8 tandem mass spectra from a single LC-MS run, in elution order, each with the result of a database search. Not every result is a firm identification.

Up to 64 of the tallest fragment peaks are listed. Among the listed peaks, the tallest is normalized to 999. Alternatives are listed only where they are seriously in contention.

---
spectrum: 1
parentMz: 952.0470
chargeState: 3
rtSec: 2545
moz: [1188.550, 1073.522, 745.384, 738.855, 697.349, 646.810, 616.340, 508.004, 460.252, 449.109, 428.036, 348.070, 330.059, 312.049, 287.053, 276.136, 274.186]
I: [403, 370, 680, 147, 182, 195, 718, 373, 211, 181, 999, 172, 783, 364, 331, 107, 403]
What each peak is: 274.19 = y2+; 276.14 = b2+; 460.25 = y4+; 616.34 = y6+; 745.38 = y7+; 1073.52 = y10+; 1188.55 = y11+
Peptide call: M(ox)KS(ph)RDDESENDDFDDNVEGVGEVR with an M+1 precursor (50%); alternatively M(ox)KSRDDES(ph)ENDDFDDNVEGVGEVR with an M+1 precursor (40%)
Same sequence; the site is what is uncertain.

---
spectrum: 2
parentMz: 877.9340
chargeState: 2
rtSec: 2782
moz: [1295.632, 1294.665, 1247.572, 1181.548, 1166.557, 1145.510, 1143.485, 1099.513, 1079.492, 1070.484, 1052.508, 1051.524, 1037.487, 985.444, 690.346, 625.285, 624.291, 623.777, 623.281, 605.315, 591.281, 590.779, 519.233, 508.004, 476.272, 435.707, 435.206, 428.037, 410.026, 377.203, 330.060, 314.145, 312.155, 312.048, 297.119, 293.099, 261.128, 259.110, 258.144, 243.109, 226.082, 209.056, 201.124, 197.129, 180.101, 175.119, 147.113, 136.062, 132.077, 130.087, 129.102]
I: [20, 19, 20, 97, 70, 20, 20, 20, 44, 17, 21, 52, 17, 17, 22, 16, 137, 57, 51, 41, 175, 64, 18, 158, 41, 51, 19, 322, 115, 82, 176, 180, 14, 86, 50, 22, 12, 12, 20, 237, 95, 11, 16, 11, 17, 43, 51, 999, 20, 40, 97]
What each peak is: 129.10 = y1-H2O+; 130.09 = y1-NH3+; 147.11 = y1+; 226.08 = b2-NH3+; 243.11 = b2+; 258.14 = y2-H2O+; 297.12 = b3-NH3+; 314.15 = b3+; 377.20 = y3+; 476.27 = y4+; 519.23 = b9++; 605.32 = y5+; 1051.52 = y9+; 1166.56 = y10+; 1294.67 = y11+
Peptide call: NQAFKN(deam)GEFIEVTEK (95%)
Order not shown by the fragments: N1-Q2, G7-F9, T13-E14

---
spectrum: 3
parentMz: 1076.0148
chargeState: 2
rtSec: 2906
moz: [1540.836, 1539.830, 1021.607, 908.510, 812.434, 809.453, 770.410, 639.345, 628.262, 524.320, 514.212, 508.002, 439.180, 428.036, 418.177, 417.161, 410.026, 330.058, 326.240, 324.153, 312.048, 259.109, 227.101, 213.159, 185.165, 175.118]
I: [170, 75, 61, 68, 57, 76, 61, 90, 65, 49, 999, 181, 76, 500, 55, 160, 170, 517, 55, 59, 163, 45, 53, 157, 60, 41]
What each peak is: 185.17 = int(IV-CO); 213.16 = int(IV); 227.10 = int(PE); 324.15 = int(PPE); 417.16 = y4+; 439.18 = int(PPED); 514.21 = y5+; 524.32 = b6+; 628.26 = y6+; 639.35 = b7+; 770.41 = b16-H3PO4++; 809.45 = b9+; 908.51 = b10+; 1021.61 = b11+; 1539.83 = b16-H3PO4+
Peptide call: KGGPLADGIVITPS(ph)HNPPEDG (45%); alternatively KGGPLADGIVIT(ph)PSHNPPEDG (45%)
Same sequence; the site is what is uncertain.

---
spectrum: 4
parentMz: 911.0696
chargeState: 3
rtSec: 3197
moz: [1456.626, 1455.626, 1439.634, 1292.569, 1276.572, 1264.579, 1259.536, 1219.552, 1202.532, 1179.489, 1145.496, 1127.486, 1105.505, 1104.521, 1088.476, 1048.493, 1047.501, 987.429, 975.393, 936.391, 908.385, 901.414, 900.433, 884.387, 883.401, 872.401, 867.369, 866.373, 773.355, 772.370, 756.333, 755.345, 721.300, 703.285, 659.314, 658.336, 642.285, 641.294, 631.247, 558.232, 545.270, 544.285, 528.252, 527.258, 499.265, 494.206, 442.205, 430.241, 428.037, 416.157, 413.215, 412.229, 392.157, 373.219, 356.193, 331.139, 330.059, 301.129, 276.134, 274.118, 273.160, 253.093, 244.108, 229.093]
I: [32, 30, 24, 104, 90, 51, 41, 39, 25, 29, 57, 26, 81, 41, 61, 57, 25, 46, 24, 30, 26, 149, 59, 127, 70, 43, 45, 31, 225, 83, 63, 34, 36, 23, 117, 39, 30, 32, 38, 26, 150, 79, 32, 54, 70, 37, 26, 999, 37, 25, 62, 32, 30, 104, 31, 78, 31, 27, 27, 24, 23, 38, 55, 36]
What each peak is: 229.09 = int(NN); 244.11 = int(GW); 253.09 = int(HD); 274.12 = int(WS); 276.13 = int(FQ); 301.13 = int(YH); 331.14 = int(GWS); 356.19 = y3-NH3+; 373.22 = y3+; 392.16 = int(YGNG); 412.23 = y4-H2O+; 413.22 = y4-NH3+; 416.16 = int(YHD); 430.24 = y4+; 442.21 = y8-H2O++; 527.26 = y5-H2O+; 528.25 = y5-NH3+; 545.27 = y5+; 641.29 = y6-H2O+; 642.29 = y6-NH3+; 659.31 = y6+; 755.35 = y7-H2O+; 756.33 = y7-NH3+; 773.36 = y7+; 872.40 = b7+; 883.40 = y8-H2O+; 884.39 = y8-NH3+; 901.41 = y8+; 987.43 = b8+; 1048.49 = y9+; 1088.48 = b9+; 1105.51 = y10+; 1127.49 = b10-H2O+; 1145.50 = b10+; 1179.49 = y21-NH3++; 1202.53 = y11-NH3+; 1219.55 = y11+; 1259.54 = y12-NH3+; 1264.58 = a11+; 1276.57 = y12+; 1292.57 = b11+; 1439.63 = y13+; 1455.63 = b12+; 1456.63 = b12+ isotope
Peptide call: LGWSQYHDTGFYGNGFQNNN(deam)GPTR (95%)
Order not shown by the fragments: L1-H7, P22-R24

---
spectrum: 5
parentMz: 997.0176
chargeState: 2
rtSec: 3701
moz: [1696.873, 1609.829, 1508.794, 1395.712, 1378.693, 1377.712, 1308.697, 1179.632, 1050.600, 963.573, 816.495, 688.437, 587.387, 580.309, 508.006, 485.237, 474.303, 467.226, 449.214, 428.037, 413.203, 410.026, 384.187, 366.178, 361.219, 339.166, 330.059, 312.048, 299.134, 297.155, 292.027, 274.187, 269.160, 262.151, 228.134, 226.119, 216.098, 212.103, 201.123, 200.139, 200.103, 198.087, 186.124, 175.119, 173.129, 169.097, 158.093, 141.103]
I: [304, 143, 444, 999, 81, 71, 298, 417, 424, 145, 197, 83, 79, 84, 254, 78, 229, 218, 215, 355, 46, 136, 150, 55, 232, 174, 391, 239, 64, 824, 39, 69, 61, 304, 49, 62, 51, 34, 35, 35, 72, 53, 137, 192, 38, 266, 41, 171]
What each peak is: 141.10 = a2+; 158.09 = y1-NH3+; 169.10 = b2+; 173.13 = int(IS-CO); 175.12 = y1+; 198.09 = int(QS-H2O); 200.10 = int(AQ); 201.12 = int(IS); 216.10 = int(QS); 262.15 = y2+; 269.16 = a3+; 297.16 = b3+; 361.22 = y3+; 366.18 = b4-H2O+; 384.19 = b4+; 467.23 = b5-H2O+; 474.30 = y4+; 485.24 = b5+; 580.31 = b6-H2O+; 587.39 = y5+; 688.44 = y6+; 816.50 = y7+; 963.57 = y8+; 1050.60 = y9+; 1179.63 = y10+; 1377.71 = y12-H2O+; 1378.69 = y12-NH3+; 1395.71 = y12+; 1508.79 = y13+; 1609.83 = y14+; 1696.87 = y15+
Peptide call: PAQSTISEESFQTLLVSR (99%)
Order not shown by the fragments: P1-A2, S7-E8

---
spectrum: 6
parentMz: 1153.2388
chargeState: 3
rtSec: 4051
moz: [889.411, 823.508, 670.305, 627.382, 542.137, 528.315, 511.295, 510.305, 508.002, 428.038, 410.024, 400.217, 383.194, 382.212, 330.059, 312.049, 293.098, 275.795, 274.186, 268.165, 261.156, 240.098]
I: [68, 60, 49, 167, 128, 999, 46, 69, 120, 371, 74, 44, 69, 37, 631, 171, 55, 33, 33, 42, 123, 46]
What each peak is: 261.16 = y2+; 268.17 = int(PGL); 511.30 = y5-NH3+; 528.32 = y5+; 627.38 = y6+; 670.31 = int(PTEENV); 823.51 = y8+
Peptide call: LAPTEENVC(cam)SVLAVAQQESNYQSDPVVPGLNK with an M+1 precursor (50%)

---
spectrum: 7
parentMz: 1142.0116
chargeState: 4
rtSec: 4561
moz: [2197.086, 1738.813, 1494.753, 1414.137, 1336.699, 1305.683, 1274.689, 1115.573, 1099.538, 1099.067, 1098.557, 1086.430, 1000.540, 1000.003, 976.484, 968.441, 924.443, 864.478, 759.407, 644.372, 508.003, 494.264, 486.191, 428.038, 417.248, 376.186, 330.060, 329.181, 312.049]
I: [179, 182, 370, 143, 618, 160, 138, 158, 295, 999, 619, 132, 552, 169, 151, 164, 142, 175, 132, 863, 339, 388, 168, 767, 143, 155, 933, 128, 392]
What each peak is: 329.18 = b3+; 417.25 = y3+; 644.37 = y5+; 759.41 = y6+; 924.44 = b9+; 976.48 = y16++; 1000.54 = y8+; 1098.56 = y18++; 1099.07 = y18++ isotope; 1115.57 = y9+; 1494.75 = y12+
Peptide call: IQSGGC(cam)AIHC(cam)QDC(cam)SIS(ph)QLC(cam)IPFTLNEHELDQLDNIIER with an M+1 precursor (25%); alternatively IQSGGC(cam)AIHC(cam)QDC(cam)S(ph)ISQLC(cam)IPFTLNEHELDQLDNIIER with an M+1 precursor (25%); alternatively IQSGGC(cam)AIHC(cam)QDC(cam)S(ph)ISQ(deam)LC(cam)IPFTLNEHELDQLDNIIER (15%); alternatively IQSGGC(cam)AIHC(cam)Q(deam)DC(cam)S(ph)ISQLC(cam)IPFTLNEHELDQLDNIIER (10%)

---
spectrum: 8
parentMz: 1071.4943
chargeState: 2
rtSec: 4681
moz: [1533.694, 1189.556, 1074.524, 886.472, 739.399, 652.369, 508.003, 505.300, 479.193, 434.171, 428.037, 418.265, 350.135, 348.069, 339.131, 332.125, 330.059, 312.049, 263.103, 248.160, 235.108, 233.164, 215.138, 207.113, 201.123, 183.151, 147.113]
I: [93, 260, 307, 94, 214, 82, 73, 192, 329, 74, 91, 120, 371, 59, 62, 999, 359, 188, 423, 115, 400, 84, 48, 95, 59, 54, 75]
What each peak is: 147.11 = y1+; 201.12 = int(IS); 215.14 = int(LT); 235.11 = a2+; 248.16 = y2+; 263.10 = b2+; 332.13 = b3-H2O+; 350.14 = b3+; 418.27 = y4+; 479.19 = b4-H2O+; 505.30 = y5+; 652.37 = y6+; 739.40 = y7+; 886.47 = y8+; 1074.52 = y10+; 1189.56 = y11+
Peptide call: DFSFISQQN(deam)GMFSFSGLTK (90%)
Order not shown by the fragments: D1-F2, F4-Q8, G10-M11, G16-L17

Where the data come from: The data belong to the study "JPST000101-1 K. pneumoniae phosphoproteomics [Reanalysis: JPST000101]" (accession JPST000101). Biological source: Klebsiella pneumoniae. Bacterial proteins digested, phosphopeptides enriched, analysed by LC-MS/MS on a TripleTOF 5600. Sample details: extract: phosphopeptide enrichment. Digested with trypsin. Measured on TripleTOF 5600.